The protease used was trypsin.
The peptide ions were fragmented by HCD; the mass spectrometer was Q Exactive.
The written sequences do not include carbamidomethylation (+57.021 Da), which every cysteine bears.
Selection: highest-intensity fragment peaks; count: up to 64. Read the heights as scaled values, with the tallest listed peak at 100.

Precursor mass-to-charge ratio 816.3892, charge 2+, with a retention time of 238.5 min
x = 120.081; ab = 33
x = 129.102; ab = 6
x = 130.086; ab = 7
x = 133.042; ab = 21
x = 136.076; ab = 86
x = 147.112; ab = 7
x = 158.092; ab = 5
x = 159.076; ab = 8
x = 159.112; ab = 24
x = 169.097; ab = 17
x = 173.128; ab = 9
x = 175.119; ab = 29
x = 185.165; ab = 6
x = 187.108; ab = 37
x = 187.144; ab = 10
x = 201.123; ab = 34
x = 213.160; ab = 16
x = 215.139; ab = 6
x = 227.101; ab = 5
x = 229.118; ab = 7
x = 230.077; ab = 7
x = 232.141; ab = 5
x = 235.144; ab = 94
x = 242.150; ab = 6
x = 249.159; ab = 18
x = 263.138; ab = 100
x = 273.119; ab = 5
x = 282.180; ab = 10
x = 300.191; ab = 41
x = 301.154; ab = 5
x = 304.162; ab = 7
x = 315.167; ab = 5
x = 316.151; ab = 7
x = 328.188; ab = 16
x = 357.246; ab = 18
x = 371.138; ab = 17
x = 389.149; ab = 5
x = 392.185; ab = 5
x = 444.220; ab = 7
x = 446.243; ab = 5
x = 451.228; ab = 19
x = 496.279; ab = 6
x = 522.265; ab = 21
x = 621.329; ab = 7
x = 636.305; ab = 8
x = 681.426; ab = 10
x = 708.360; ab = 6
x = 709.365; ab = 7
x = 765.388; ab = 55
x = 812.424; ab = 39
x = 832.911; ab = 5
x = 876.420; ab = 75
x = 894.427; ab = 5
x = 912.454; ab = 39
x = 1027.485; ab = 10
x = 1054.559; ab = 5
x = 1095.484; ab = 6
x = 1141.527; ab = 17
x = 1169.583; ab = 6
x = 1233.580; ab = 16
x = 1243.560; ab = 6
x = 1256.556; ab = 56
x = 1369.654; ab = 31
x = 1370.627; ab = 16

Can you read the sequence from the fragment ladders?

Precursor: m/z 816.3892; charge: 2+; neutral mass: 1630.764 Da.

y-ion ladder, read starting at the C-terminus, from H2O plus a proton (19.018):
y1 175.119: +156.101 = R
y2 304.162: +129.043 = E
y3 451.228: +147.066 = F
y4 522.265: +71.037 = A
y5 621.329: +99.064 = V
y6 708.360: +87.031 = S
y7 765.388: +57.028 = G
y8 912.454: +147.066 = F
y9 1027.485: +115.031 = D
y10 1141.527: +114.042 = N
y11 1256.556: +115.029 = D
y12 1369.654: +113.098 = L/I
Spacing between the final y ion and MH+: 262.12 = possibly V + Y

Together the steps give [gap 262.12]LDNDFGSVAFER, with each open stretch written as its mass. L = Leu or Ile.

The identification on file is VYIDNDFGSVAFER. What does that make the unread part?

- VY: calculated 262.132, observed 262.12
The whole peptide comes to 1630.763 Da, against 1630.764 measured.

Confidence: 0.99
Peak identities: 120.08 imm F, 136.08 imm Y, 158.09 y1-NH3, 159.11 int SV-CO, 169.10 int SV-H2O, 175.12 y1, 187.11 int SV, 201.12 int ID-CO, 229.12 int ID, 230.08 int DN, 235.14 a2, 263.14 b2, 304.16 y2, 315.17 int GSVA, 451.23 y3, 522.27 y4, 621.33 y5, 708.36 y6, 765.39 y7, 912.45 y8, 1027.49 y9, 1141.53 y10, 1256.56 y11, 1369.65 y12